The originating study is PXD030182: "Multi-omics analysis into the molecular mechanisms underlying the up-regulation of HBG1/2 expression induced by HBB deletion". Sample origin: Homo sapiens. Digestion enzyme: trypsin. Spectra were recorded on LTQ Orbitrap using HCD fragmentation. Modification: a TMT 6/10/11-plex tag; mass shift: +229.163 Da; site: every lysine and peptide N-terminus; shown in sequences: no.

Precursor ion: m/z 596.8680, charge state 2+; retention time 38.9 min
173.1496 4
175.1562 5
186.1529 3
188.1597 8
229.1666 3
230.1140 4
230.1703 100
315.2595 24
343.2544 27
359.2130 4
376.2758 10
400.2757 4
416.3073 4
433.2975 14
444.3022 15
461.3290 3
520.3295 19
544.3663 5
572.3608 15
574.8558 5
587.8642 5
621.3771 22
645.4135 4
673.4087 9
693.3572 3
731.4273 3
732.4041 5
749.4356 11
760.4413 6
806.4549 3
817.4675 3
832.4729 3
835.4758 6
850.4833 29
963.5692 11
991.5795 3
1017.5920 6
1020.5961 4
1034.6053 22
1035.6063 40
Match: LTQTSGK
Probability: 99%
Could also be: none
PTMs: only the fixed ones | Elemental formula: C46[13C]8H95N11[15N]2O16 | Calculated mass: 1191.7229 Da | Intensity explained: 71% | Bond coverage: 6 of 6 | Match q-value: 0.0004 | From protein: Proliferation marker protein Ki-67 (MKI67, P46013) | Location: 2018-2024 | Species: Homo sapiens | Measured neutral mass: 1191.721 Da | Order taken from the database: none
Labelled peaks: 230.1703 = whole tag, 850.4833 = y(6), 343.2544 = b(1), 315.2595 = a(1), 621.3771 = y(4), 520.3295 = y(3), 444.3022 = b(2), 572.3608 = b(3), 433.2975 = y(2), 749.4356 = y(5), 376.2758 = y(1), 673.4087 = b(4), 760.4413 = b(5), 544.3663 = a(3), 732.4041 = y(5)-NH3, 587.8642 = precursor-H2O²⁺, 645.4135 = a(4), 230.1140 = int. TQ, 416.3073 = a(2), 817.4675 = b(6), 832.4729 = y(6)-H2O, 731.4273 = y(5)-H2O